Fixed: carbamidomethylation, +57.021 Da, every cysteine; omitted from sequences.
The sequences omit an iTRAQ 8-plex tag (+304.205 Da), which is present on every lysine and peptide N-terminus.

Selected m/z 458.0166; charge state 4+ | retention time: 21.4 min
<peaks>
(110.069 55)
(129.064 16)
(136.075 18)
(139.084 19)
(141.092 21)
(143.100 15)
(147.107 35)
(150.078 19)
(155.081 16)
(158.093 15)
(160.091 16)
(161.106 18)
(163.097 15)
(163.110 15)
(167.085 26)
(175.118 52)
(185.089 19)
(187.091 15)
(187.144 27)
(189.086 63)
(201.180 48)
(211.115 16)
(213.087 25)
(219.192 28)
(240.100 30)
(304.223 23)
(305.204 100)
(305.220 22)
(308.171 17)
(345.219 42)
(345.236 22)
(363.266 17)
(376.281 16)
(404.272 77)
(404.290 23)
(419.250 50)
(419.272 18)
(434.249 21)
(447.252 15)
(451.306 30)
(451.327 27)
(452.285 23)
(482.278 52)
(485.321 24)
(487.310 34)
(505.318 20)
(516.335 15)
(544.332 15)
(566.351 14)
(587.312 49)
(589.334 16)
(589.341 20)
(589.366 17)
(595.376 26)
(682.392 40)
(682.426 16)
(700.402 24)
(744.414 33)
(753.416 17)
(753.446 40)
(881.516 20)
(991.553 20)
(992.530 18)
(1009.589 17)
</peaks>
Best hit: VTTTLQQASIHGLR
Probability correct: 90%
Modifications: only the fixed ones | Matched intensity: 30% | Backbone bonds with an ion: 8 of 13 | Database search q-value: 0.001 | Observed mass: 1828.037 Da | Order taken from the database: T3-Q7, G12-L13
Assigned peaks: imm. H at 110.069, y1-NH3 at 158.093, y1 at 175.118, int(IHG) at 308.171, y3 at 345.219, a1 at 376.281, b1 at 404.272, y4 at 482.278, b2-H2O at 487.310, b2 at 505.318, y5 at 595.376, y6 at 682.392, y7 at 753.446, y9-H2O at 991.553, y9-NH3 at 992.530

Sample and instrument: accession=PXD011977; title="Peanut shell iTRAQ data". Origin (species): Arachis hypogaea. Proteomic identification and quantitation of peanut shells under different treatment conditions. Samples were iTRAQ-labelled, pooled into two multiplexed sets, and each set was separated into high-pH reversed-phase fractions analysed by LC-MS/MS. Conditions of this sample: run type: fraction series; material: shell; extract: high-pH reversed-phase peptide fraction; itraq channels: mixed treatment conditions. Digestion protease: trypsin. The mass spectrometer used for acquisition was TripleTOF 5600.